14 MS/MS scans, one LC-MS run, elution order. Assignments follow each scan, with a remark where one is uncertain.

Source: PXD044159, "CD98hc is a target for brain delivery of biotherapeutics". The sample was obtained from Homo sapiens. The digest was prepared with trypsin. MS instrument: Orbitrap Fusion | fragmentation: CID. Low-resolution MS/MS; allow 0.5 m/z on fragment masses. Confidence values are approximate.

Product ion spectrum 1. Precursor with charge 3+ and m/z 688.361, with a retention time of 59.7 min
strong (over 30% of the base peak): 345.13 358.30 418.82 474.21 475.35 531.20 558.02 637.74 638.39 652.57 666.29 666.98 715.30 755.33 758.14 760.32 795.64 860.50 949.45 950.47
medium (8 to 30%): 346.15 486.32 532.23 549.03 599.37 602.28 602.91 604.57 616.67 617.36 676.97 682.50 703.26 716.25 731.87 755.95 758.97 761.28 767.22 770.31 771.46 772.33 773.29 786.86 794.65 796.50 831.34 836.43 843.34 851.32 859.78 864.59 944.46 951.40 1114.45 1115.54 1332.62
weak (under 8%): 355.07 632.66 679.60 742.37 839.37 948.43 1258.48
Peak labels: 758.14 b15-H2O^2+; 949.45 b8; 345.13 y3; 531.20 y5; 795.64 b16^2+; 652.57 b12^2+; 755.33 y16^2+; 950.47 b8 isotope; 760.32 y8; 474.21 y4; 558.02 y12^2+; 602.28 y6; 767.22 b15^2+; 731.87 b14^2+; 859.78 b17^2+; 1114.45 y12; 532.23 y5 isotope; 682.50 p-H2O^3+; 616.67 b11^2+; 944.46 y10; 761.28 y8 isotope; 831.34 y9; 836.43 b7; 703.26 y7; 742.37 y8-H2O
Sequence: (tmt)-GPP(ox)GPQGLP(ox)GLAGTAGEP(ox)GR
Confidence: more likely than not, 70%

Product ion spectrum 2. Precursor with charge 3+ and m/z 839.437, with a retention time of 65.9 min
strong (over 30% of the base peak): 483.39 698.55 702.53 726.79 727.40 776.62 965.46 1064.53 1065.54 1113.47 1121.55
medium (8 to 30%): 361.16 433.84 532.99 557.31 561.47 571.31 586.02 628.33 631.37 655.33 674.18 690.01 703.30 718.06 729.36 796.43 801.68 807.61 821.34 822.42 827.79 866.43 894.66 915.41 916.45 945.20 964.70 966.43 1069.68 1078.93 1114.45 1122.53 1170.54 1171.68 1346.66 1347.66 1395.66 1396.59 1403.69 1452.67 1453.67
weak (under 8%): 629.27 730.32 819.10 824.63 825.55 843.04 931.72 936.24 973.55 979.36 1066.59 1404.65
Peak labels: 1064.53 b10; 702.53 b14^2+; 698.55 y14^2+; 726.79 y15^2+; 1065.54 b10 isotope; 965.46 b9; 1121.55 b11; 776.62 y16^2+; 483.39 b9^2+; 1113.47 y11; 1122.53 b11 isotope; 586.02 y12^2+; 628.33 y6; 1170.54 y12; 729.36 y7; 966.43 b9 isotope; 1452.67 y15; 361.16 y3; 945.20 b19^2+; 1114.45 y11 isotope; 801.68 b16^2+; 1346.66 b13; 433.84 b8^2+; 915.41 y9; 1347.66 b13 isotope; 1395.66 y14; 866.43 b8; 571.31 y5; 655.33 b5; 557.31 y11^2+; 1396.59 y14 isotope; 1069.68 b22-H2O^2+; 894.66 b18^2+; 1403.69 b14; 916.45 y9 isotope; 931.72 y20^2+; 1404.65 b14 isotope; 973.55 b20^2+; 629.27 y6 isotope; 730.32 y7 isotope
Sequence: (tmt)-TGPP(ox)GPGGVVGPQGPTGETGPIGER
Confidence: more likely than not, 65%
Next best: (tmt)-TGPPGP(ox)GGVVGPQGPTGETGPIGER (less likely, 5%)

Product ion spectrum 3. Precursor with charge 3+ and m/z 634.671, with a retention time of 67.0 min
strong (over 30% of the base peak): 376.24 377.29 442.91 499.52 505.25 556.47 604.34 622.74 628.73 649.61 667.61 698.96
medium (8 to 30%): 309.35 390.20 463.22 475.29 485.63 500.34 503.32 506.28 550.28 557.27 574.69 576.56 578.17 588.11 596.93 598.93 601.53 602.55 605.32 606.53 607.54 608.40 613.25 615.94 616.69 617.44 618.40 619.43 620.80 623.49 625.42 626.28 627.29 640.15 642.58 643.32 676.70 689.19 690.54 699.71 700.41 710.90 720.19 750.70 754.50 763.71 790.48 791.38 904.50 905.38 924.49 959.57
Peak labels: 556.47 b7^2+; 505.25 y2; 649.61 b8^2+; 377.29 b4^2+; 604.34 y3; 442.91 b5^2+; 499.52 b6^2+; 698.96 b9^2+; 376.24 y1; 506.28 y2 isotope; 904.50 y5; 790.48 y4; 643.32 y8^2+; 605.32 y3 isotope; 574.69 y7^2+
Sequence: (tmt)-EQEHMINWVEK(tmt) picked at isotope +1
Confidence: highly likely, 90%
Monoisotopic mass: 1899.9919 Da; Protein's organism: Homo sapiens

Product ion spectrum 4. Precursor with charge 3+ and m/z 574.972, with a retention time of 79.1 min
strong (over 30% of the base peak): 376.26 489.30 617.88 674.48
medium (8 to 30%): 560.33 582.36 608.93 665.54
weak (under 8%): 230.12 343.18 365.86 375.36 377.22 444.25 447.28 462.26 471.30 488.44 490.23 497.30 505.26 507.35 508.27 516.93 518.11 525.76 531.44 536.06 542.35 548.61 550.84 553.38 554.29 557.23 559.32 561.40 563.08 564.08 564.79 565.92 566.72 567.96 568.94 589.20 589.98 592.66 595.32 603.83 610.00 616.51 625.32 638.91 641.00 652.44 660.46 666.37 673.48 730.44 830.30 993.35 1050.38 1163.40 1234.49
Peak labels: 674.48 b13^2+; 617.88 b12^2+; 376.26 y1; 489.30 y2; 560.33 y3; 582.36 b11^2+; 608.93 b12-H2O^2+; 665.54 b13-H2O^2+; 568.94 p-H2O^3+; 377.22 y1 isotope; 490.23 y2 isotope; 561.40 y3 isotope; 525.76 b10^2+; 1050.38 b10; 673.48 y4; 993.35 b9; 497.30 b9^2+; 447.28 y6^2+
Sequence: DSHSFQGAYGLALK(tmt)
Confidence: highly likely, 90%
Monoisotopic mass: 1721.8940 Da; Protein's organism: Homo sapiens

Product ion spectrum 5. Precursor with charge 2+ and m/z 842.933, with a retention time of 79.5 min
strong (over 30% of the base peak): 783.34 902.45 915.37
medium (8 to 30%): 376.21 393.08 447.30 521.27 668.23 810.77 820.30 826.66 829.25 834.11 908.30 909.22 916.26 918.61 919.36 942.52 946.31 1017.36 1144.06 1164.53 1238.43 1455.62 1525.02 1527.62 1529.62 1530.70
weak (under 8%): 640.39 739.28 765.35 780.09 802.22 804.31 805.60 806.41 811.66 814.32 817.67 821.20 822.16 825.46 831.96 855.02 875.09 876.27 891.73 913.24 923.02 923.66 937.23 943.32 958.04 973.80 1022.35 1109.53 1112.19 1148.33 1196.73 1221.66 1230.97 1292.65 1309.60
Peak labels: 783.34 b4; 902.45 y5; 1017.36 y6; 1238.43 b7; 834.11 p-H2O^2+; 521.27 b2; 376.21 y1; 668.23 b3; 447.30 y2; 393.08 b1; 1164.53 y7; 946.31 b5; 739.28 y4; 640.39 a3; 1309.60 b8; 1109.53 b6; 765.35 b4-H2O
Sequence: (tmt)-YQFN(deam)YYEAK(tmt)
Confidence: almost certain, 99%
Monoisotopic mass: 1683.8550 Da; Protein's organism: Homo sapiens

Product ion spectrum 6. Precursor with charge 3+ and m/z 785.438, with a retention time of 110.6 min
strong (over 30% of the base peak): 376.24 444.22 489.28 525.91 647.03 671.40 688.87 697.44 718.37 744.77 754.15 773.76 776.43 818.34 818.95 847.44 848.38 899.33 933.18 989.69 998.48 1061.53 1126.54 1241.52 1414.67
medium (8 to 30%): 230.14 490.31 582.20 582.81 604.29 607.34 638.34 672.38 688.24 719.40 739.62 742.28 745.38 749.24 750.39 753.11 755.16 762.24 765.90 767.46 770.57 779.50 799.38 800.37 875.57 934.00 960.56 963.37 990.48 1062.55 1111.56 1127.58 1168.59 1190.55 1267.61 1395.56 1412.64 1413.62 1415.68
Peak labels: 647.03 b9^2+; 525.91 b7^2+; 933.18 b14^2+; 847.44 y5; 989.69 b15^2+; 718.37 y4; 489.28 y2; 818.34 b12^2+; 697.44 b10^2+; 376.24 y1; 1061.53 y7; 754.15 b11^2+; 848.38 y5 isotope; 671.40 b4; 745.38 b11-NH3^2+ or b11-H2O^2+; 604.29 y3; 875.57 b13^2+; 582.20 b8^2+; 960.56 y6; 638.34 b9-NH3^2+ or b9-H2O^2+; 799.38 b5; 672.38 b4 isotope; 1190.55 y8; 490.31 y2 isotope; 1062.55 y7 isotope; 719.40 y4 isotope
Sequence: (tmt)-SIIQQHNLETLENDIK(tmt) picked at isotope +1
Confidence: more likely than not, 75%
Next best: (tmt)-SIIQQHN(deam)LETLENDIK(tmt) (less likely, 5%)

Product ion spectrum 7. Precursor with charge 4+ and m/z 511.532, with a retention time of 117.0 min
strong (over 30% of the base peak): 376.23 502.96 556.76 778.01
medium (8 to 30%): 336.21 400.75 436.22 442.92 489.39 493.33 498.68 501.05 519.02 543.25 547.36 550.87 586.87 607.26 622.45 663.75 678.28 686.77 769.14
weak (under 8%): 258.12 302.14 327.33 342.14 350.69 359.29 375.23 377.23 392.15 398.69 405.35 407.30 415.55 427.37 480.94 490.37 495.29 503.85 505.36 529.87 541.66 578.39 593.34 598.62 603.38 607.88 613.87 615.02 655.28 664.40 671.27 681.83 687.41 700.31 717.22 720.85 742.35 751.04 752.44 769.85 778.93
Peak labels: 376.23 y1; 778.01 b14^2+; 550.87 b10^2+; 586.87 y8^2+; 607.26 b11^2+; 436.22 b8^2+; 336.21 b6^2+; 663.75 b12^2+; 543.25 b5; 686.77 y10^2+; 489.39 y2; 622.45 y9^2+; 400.75 b7^2+; 493.33 b9^2+; 377.23 y1 isotope; 603.38 y3; 671.27 b6; 490.37 y2 isotope
Sequence: GRDTLQEANDILNNLK(tmt)
Confidence: almost certain, 99%
Monoisotopic mass: 2042.0959 Da; Protein's organism: Homo sapiens

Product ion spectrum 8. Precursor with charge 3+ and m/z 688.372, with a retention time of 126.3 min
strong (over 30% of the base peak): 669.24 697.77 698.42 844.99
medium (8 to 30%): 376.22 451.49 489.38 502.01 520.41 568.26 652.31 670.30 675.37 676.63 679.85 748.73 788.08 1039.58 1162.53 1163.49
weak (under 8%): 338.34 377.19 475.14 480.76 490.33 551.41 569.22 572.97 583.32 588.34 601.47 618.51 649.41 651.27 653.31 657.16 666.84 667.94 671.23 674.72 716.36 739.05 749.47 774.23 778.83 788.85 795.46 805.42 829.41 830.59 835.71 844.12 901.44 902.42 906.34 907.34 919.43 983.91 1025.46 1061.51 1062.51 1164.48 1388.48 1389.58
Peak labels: 697.77 y10^2+; 669.24 b7; 670.30 b7 isotope; 451.49 y5^2+; 376.22 y1; 748.73 y11^2+; 489.38 y2; 788.08 b15^2+; 502.01 y6^2+; 652.31 b7-NH3; 675.37 y3; 568.26 b6; 1162.53 b12; 490.33 y2 isotope; 377.19 y1 isotope; 651.27 b7-H2O; 901.44 y5; 569.22 b6 isotope; 653.31 b7-NH3 isotope; 1388.48 b14; 778.83 b15-H2O^2+; 649.41 y9^2+; 1061.51 b11; 480.76 b10^2+
Sequence: DGPNALTPPPTTPEWIK(tmt)
Confidence: almost certain, 99%
Monoisotopic mass: 2062.0938 Da; Protein's organism: Homo sapiens

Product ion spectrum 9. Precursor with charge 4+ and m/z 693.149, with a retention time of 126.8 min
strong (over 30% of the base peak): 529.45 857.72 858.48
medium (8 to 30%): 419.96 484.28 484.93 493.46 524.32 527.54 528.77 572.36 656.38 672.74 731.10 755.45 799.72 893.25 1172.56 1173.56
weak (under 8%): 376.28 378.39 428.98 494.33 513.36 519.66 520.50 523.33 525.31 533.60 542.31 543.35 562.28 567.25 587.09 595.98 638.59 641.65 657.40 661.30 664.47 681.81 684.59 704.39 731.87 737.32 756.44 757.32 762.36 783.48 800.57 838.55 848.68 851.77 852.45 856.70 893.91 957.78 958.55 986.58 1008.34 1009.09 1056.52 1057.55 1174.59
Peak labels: 857.72 y13^2+; 528.77 b8^2+; 572.36 y13^3+; 493.46 b7^2+; 893.25 y14^2+; 799.72 b11^2+; 1172.56 y10; 672.74 y16^3+; 755.45 b5; 656.38 b4; 756.44 b5 isotope; 1056.52 b8; 562.28 y4; 657.40 b4 isotope; 661.30 y5; 762.36 y6; 856.70 b6; 838.55 b6-H2O
Sequence: (tmt)-AELLVTEAPSK(tmt)PITVTVEEQ(deam)R
Confidence: highly likely, 95%
Monoisotopic mass: 2768.5577 Da; Protein's organism: Homo sapiens

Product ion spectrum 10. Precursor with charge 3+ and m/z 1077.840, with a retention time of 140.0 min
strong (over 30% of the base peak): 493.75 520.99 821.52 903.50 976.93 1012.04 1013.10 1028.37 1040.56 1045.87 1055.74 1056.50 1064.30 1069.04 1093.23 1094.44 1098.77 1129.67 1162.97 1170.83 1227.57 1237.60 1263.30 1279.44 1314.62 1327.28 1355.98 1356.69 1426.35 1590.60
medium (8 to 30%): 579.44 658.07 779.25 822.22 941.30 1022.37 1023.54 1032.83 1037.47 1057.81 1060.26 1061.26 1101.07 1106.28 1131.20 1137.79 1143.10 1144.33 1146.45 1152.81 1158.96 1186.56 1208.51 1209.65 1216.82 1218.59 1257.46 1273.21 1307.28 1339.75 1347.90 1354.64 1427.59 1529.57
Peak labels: 493.75 b6^2+; 1093.23 y9; 1279.44 y11; 1426.35 y12; 1012.04 b15^2+; 1314.62 b9; 821.52 b12^2+; 976.93 b14^2+; 1208.51 y10; 779.25 y6; 1209.65 y10 isotope; 1022.37 y8; 658.07 b9^2+; 1186.56 b8
Sequence: (tmt)-RQDLEDSLQAQQYFADANEAESWMR picked at isotope +1
Confidence: about even, 40%
Next best: (tmt)-RQDLEDSLQAQ(deam)QYFADANEAESWMR (less likely, 10%); (tmt)-RQDLEDSLQAQQ(deam)YFADANEAESWMR (less likely, 10%); (tmt)-RQDLEDSLQAQQYFADAN(deam)EAESWMR (less likely, 10%)

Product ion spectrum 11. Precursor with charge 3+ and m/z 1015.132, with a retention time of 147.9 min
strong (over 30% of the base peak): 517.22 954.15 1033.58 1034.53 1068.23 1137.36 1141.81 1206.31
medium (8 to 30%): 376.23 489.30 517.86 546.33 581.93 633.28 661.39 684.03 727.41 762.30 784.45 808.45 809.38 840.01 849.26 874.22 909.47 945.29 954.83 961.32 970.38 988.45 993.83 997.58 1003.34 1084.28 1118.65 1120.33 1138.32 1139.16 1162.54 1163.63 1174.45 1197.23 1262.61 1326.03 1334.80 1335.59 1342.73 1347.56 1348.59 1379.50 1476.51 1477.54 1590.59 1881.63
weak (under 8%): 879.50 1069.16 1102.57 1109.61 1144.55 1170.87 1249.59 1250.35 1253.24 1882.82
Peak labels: 1033.58 y8; 517.22 y8^2+; 954.15 y16^2+; 1034.53 y8 isotope; 1206.31 y21^2+; 1137.36 b10; 1141.81 y20^2+; 1068.23 y19^2+; 808.45 y5; 546.33 y3; 1334.80 b25^2+; 1118.65 b21^2+; 376.23 y1; 661.39 y4; 1262.61 y22^2+; 784.45 y13^2+; 1138.32 b10 isotope; 581.93 y9^2+; 1162.54 y9; 1477.54 b13 isotope; 1476.51 b13; 1347.56 b12; 849.26 y14^2+; 809.38 y5 isotope; 1120.33 b10-NH3; 1342.73 y23^2+; 1163.63 y9 isotope; 1348.59 b12 isotope; 633.28 b5; 1197.23 y21-H2O^2+; 1590.59 b14; 684.03 y11^2+; 762.30 b6; 727.41 y12^2+; 489.30 y2; 1881.63 b17; 879.50 y6; 1882.82 b17 isotope; 1249.59 b23^2+; 1109.61 b21-H2O^2+; 1144.55 y9-H2O
Sequence: NMNC(cam)IEM(ox)GGNPLENSGFEPGAFDGLK(tmt)
Confidence: almost certain, 99%
Monoisotopic mass: 3042.3724 Da; Protein's organism: Homo sapiens

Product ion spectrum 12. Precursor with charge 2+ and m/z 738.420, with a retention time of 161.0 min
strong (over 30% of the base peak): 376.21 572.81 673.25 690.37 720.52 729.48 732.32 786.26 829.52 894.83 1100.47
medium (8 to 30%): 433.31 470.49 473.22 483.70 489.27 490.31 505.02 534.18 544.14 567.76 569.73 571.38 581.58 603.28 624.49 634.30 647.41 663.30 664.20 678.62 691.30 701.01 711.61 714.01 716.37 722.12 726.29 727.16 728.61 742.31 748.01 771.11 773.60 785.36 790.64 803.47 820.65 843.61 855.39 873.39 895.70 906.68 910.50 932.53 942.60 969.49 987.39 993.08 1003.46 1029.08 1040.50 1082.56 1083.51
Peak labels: 376.21 y1; 729.48 p-H2O^2+; 690.37 y4; 1100.47 b10; 673.25 b6; 786.26 b7; 603.28 y3; 489.27 y2; 803.47 y5; 691.30 y4 isotope; 873.39 b8; 932.53 y6; 987.39 b9; 1082.56 b10-H2O; 1003.46 y7; 855.39 b8-H2O; 473.22 b4; 567.76 y8^2+; 624.49 y9^2+; 969.49 b9-H2O; 544.14 b5
Sequence: LDLMAEISNLK(tmt)
Confidence: almost certain, 99%
Monoisotopic mass: 1474.8268 Da; Protein's organism: Homo sapiens

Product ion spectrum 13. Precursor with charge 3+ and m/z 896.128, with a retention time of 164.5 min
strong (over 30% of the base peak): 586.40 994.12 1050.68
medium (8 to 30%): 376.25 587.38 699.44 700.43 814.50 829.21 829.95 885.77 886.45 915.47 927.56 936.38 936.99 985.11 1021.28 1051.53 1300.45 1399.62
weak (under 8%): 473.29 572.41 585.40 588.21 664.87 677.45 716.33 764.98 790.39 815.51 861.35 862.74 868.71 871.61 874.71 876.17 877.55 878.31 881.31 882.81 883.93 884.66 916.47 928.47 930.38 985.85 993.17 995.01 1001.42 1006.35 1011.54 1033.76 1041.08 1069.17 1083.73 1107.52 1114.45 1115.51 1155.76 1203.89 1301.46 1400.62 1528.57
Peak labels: 586.40 y3; 1050.68 b15^2+; 994.12 b14^2+; 587.38 y3 isotope; 927.56 b13-H2O^2+; 829.21 b11^2+; 699.44 y4; 985.11 b14-H2O^2+; 1399.62 b9; 936.38 b13^2+; 376.25 y1; 885.77 b12^2+; 814.50 y5; 915.47 y6; 1300.45 b8; 764.98 b10^2+; 1400.62 b9 isotope; 1155.76 b17^2+; 1528.57 b10; 1301.46 b8 isotope; 916.47 y6 isotope; 815.51 y5 isotope; 716.33 b4
Sequence: (tmt)-MVQQC(cam)C(cam)TYVEEITDLPIK(tmt) picked at isotope +1
Confidence: highly likely, 90%
Monoisotopic mass: 2684.3629 Da; Protein's organism: Homo sapiens

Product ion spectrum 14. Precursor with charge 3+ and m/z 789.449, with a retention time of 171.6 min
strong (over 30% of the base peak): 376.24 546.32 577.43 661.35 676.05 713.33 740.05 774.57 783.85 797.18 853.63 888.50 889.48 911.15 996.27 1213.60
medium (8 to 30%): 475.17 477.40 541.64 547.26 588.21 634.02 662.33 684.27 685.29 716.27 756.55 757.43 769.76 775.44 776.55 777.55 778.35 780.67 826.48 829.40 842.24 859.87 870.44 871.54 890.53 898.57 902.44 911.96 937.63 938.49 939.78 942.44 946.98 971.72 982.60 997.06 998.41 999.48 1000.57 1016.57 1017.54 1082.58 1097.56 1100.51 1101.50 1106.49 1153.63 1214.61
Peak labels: 911.15 b14^2+; 740.05 b11^2+; 546.32 y3; 676.05 b10^2+; 376.24 y1; 996.27 b16^2+; 797.18 b12^2+; 853.63 b13^2+; 888.50 y6; 774.57 y5; 1213.60 b9; 661.35 y4; 577.43 y8^2+; 1016.57 y7; 1100.51 b8; 1214.61 b9 isotope; 939.78 b15^2+; 634.02 y9^2+; 547.26 y3 isotope; 1101.50 b8 isotope; 999.48 y7-NH3; 757.43 b5; 1017.54 y7 isotope; 775.44 y5 isotope; 1082.58 b8-H2O; 1153.63 y8; 1000.57 y7-NH3 isotope
Sequence: (tmt)-DVLAQ(deam)ITELHQNLDGLK(tmt)
Confidence: highly likely, 90%
Monoisotopic mass: 2365.3259 Da; Protein's organism: Homo sapiens